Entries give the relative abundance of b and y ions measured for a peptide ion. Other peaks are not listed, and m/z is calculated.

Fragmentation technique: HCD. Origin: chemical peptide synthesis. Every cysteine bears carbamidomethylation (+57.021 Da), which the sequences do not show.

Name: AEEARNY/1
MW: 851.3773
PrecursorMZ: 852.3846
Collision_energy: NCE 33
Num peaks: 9
201.087 28 b2
296.124 9 y2
330.130 27 b3
401.167 12 b4
452.225 6 y3
523.262 100 y4
557.268 42 b5
652.305 51 y5
671.311 23 b6

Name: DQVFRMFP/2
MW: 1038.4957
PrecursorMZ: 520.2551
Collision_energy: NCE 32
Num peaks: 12
116.071 100 y1
244.093 90 b2
263.139 13 y2
323.669 15 b5 2+
343.161 8 b3
389.189 4 b6 2+
550.281 13 y4
646.331 24 b5
697.349 68 y5
777.371 35 b6
796.417 95 y6
924.440 38 b7

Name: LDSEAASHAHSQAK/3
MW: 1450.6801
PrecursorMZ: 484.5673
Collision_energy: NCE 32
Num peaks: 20
147.113 13 y1
218.150 17 y2
229.118 43 b2
316.150 4 b3
321.172 2 y6 2+
346.208 5 y3
389.701 11 y7 2+
406.183 3 b8 2+
468.736 23 y9 2+
504.254 59 y10 2+
568.776 20 y11 2+
570.299 23 y5
612.292 100 y12 2+
641.337 29 y6
653.295 2 b13 2+
669.805 85 y13 2+
778.395 21 y7
865.427 29 y8
936.465 15 y9
1007.502 13 y10

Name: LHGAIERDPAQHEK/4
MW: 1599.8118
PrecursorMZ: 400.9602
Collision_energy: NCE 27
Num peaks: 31
147.113 8 y1
207.111 8 y3 2+
251.150 65 b2
271.140 2 y4 2+
276.155 11 y2
298.159 5 b8 3+
308.172 5 b3
327.502 2 y8 3+
355.185 100 y6 2+
379.209 8 b4
389.222 1 b7 2+
408.211 9 y10 3+
413.214 33 y3
431.890 6 y11 3+
442.562 1 b12 3+
446.735 77 b8 2+
450.897 15 y12 3+
485.576 3 b13 3+
490.749 6 y8 2+
495.262 20 b9 2+
496.583 67 y13 3+
530.780 17 b10 2+
541.273 17 y4
555.270 34 y9 2+
594.810 6 b11 2+
611.812 48 y10 2+
612.310 43 y5
647.331 3 y11 2+
675.842 8 y12 2+
709.363 7 y6
892.464 1 b8

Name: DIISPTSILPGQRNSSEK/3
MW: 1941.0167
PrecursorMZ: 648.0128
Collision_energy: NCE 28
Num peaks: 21
147.113 3 y1
229.118 58 b2
276.155 1 y2
342.202 20 b3
429.234 11 b4
501.752 9 y9 2+
558.294 6 y10 2+
614.836 4 y11 2+
627.335 1 b6
658.352 14 y12 2+
708.876 13 y13 2+
714.367 2 b7
720.363 1 y6
757.402 97 y14 2+
800.918 100 y15 2+
857.460 56 y16 2+
905.444 2 y8
1002.496 36 y9
1115.580 10 y10
1228.664 1 y11
1315.696 2 y12

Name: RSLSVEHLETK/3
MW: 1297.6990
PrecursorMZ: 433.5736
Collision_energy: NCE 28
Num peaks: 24
147.113 25 y1
222.632 2 b4 2+
244.140 2 b2
248.160 59 y2
314.177 36 y5 2+
357.224 10 b3
377.203 12 y3
378.698 8 y6 2+
405.217 100 b7 2+
428.232 17 y7 2+
444.257 47 b4
461.759 34 b8 2+
471.748 2 y8 2+
490.287 35 y4
526.280 92 b9 2+
543.325 48 b5
571.806 1 y10 2+
576.804 22 b10 2+
627.346 34 y5
672.367 76 b6
756.389 17 y6
809.426 15 b7
855.457 2 y7
942.489 2 y8

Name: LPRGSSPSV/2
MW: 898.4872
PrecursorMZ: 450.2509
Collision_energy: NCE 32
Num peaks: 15
118.086 25 y1
205.118 6 y2
211.144 3 b2
299.669 2 b6 2+
302.171 18 y3
348.195 8 b7 2+
367.245 4 b3
391.711 5 b8 2+
393.709 1 y8 2+
511.299 6 b5
598.331 100 b6
689.358 3 y7
695.383 2 b7
782.416 37 b8
786.410 17 y8

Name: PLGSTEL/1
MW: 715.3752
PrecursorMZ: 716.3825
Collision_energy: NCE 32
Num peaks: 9
211.144 65 b2
261.145 12 y2
268.166 100 b3
355.198 66 b4
362.192 16 y3
456.245 19 b5
506.246 6 y5
585.288 40 b6
619.330 12 y6